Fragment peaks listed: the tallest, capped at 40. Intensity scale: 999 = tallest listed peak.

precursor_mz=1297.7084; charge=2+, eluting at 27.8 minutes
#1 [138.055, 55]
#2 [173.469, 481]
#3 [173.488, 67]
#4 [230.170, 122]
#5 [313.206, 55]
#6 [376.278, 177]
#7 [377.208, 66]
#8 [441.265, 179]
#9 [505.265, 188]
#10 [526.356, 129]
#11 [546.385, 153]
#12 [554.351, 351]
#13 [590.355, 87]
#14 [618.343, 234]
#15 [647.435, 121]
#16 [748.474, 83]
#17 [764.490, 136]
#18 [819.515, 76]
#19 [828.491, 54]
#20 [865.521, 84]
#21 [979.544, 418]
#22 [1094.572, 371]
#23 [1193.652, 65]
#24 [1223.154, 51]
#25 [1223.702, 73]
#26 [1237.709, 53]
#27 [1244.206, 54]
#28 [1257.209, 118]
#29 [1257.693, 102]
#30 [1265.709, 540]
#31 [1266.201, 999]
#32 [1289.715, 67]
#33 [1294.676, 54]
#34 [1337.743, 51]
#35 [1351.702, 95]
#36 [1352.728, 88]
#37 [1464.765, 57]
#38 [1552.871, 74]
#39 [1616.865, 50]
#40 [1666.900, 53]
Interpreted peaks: prec-CH4SO^2 isotope 1266.20 | prec-CH4SO^2 1265.71 | y7 979.54 | y8 1094.57 | b3-CH4SO 554.35 | b3 618.34 | b2 505.27 | b2-CH4SO 441.27 | y1 376.28 | y3 546.39 | b5-CH4SO 764.49 | cleaved tag 230.17 | y4 647.44 | y11 1351.70 | a3 590.36 | y5 748.47 | y6 819.52 | b1 377.21 | y9 1193.65 | y12 1464.77 | y10 1294.68 | b5 828.49
Leading candidate: (tmt)-M(ox)QLPLTSNLGTVN(deam)C(cam)ATTGIK(tmt) (0.99)
Monoisotopic mass: 2593.3861 Da
Precursor error: +6.2 ppm
Explained intensity: 73%
Backbone bonds with an ion: 15 of 19
Observed mass: 2593.402 Da
Residues whose order the peaks leave open: P4-L5, T6-N8, G18-I19

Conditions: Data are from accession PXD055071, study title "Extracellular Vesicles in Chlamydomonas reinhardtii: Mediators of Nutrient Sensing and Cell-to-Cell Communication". The origin of the sample is Chlamydomonas reinhardtii. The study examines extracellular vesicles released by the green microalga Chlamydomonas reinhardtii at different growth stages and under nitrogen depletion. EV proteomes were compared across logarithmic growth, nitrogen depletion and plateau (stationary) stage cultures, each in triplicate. Sample conditions: material: extracellular vesicles from culture medium. Digestion enzyme: trypsin. For these measurements the instrument was Orbitrap Fusion and fragmentation was done by HCD.